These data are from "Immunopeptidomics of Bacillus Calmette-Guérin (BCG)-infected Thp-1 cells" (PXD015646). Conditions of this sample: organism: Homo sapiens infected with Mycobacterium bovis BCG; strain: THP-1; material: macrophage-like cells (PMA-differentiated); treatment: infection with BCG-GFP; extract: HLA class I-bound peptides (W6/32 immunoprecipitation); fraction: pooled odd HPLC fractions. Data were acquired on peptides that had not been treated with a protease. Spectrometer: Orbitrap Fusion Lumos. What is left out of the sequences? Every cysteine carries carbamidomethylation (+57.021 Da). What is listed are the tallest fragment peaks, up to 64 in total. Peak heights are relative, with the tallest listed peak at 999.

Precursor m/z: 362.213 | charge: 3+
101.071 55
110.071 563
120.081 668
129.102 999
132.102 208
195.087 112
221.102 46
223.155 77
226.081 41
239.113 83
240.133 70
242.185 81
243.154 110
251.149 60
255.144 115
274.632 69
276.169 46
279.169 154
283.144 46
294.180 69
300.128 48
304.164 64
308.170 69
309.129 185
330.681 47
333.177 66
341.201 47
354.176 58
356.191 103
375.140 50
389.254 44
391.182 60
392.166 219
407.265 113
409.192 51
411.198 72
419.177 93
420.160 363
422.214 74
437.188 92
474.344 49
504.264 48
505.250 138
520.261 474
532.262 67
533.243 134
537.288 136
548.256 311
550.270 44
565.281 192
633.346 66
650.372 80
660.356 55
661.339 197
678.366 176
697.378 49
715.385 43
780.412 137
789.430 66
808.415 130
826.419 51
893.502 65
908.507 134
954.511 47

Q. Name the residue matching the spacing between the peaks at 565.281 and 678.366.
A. A gap of 113.085 fits leucine or isoleucine (L/I), residue mass 113.084.

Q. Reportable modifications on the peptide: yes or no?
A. Nope.

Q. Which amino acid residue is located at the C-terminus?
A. It is leucine or isoleucine (L/I).

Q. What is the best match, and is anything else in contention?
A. KQNGHIKFL, probability 0.99

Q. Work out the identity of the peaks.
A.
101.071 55 imm Q
110.071 563 imm H
120.081 668 b(2)-H2O++
129.102 999 unassigned
132.102 208 y(1)+
195.087 112 unassigned
221.102 46 unassigned
223.155 77 unassigned
226.081 41 unassigned
239.113 83 unassigned
240.133 70 b(2)-NH3+
242.185 81 unassigned
243.154 110 unassigned
251.149 60 unassigned
255.144 115 unassigned
274.632 69 b(5)-NH3++
276.169 46 unassigned
279.169 154 y(2)+
283.144 46 b(5)++
294.180 69 unassigned
300.128 48 internal QNG
304.164 64 unassigned
308.170 69 internal GHI
309.129 185 internal NGH
330.681 47 b(6)-H2O++
333.177 66 unassigned
341.201 47 unassigned
354.176 58 b(3)-NH3+
356.191 103 unassigned
375.140 50 unassigned
389.254 44 y(3)-H2O+
391.182 60 unassigned
392.166 219 unassigned
407.265 113 y(3)+
409.192 51 unassigned
411.198 72 b(4)-NH3+
419.177 93 unassigned
420.160 363 unassigned
422.214 74 internal NGHI
437.188 92 internal QNGH
474.344 49 unassigned
504.264 48 unassigned
505.250 138 unassigned
520.261 474 unassigned
532.262 67 unassigned
533.243 134 unassigned
537.288 136 a(5)+
548.256 311 b(5)-NH3+
550.270 44 unassigned
565.281 192 b(5)+
633.346 66 unassigned
650.372 80 a(6)+
660.356 55 b(6)-H2O+
661.339 197 b(6)-NH3+
678.366 176 b(6)+
697.378 49 unassigned
715.385 43 unassigned
780.412 137 unassigned
789.430 66 b(7)-NH3+
808.415 130 unassigned
826.419 51 unassigned
893.502 65 unassigned
908.507 134 unassigned
954.511 47 unassigned

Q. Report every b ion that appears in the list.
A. b5 and b6.

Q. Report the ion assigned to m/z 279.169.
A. Identity of m/z 279.169: y(2)+ - the last 2 residues (FL), charge 1+.